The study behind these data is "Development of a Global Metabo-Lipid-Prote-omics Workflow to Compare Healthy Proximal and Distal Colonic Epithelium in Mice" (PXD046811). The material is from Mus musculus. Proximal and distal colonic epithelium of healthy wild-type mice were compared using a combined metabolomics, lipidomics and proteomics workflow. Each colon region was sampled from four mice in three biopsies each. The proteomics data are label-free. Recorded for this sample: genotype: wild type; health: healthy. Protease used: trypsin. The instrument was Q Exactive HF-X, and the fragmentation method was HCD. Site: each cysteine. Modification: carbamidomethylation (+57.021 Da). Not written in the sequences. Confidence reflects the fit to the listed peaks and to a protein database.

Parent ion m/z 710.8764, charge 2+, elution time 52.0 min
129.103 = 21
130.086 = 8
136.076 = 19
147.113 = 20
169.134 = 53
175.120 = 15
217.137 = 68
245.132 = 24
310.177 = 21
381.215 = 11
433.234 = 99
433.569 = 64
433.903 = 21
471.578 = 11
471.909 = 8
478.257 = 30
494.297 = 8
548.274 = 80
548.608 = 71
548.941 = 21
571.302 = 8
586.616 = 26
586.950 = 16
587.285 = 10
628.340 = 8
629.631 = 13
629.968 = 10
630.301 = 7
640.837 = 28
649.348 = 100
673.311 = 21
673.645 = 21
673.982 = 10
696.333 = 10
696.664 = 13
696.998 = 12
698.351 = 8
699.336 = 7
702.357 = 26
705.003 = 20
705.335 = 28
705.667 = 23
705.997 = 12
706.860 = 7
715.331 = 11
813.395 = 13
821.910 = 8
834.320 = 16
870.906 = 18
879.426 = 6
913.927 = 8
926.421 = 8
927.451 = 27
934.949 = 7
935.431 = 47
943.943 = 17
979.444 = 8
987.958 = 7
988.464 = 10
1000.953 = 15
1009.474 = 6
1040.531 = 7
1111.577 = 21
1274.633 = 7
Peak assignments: y1 +K at 147.113 | y2 +Y at 310.177 | y3 +A at 381.215 | y4 +I at 494.297 | b8 at 927.451 | b9 +I at 1040.531 | b10 +A at 1111.577 | b11 +Y at 1274.633 | y1-H2O at 129.103 | y1-NH3 at 130.086 | prec-NH3++ at 702.357 | imm(Y) at 136.076
Best match: RQVLEGEDIAYK (good)
Monoisotopic mass: 1419.7358 Da
Bond coverage: 4 of 11
Protein match: Lamin-B2 (Lmnb2, P21619)
Protein positions: 481-492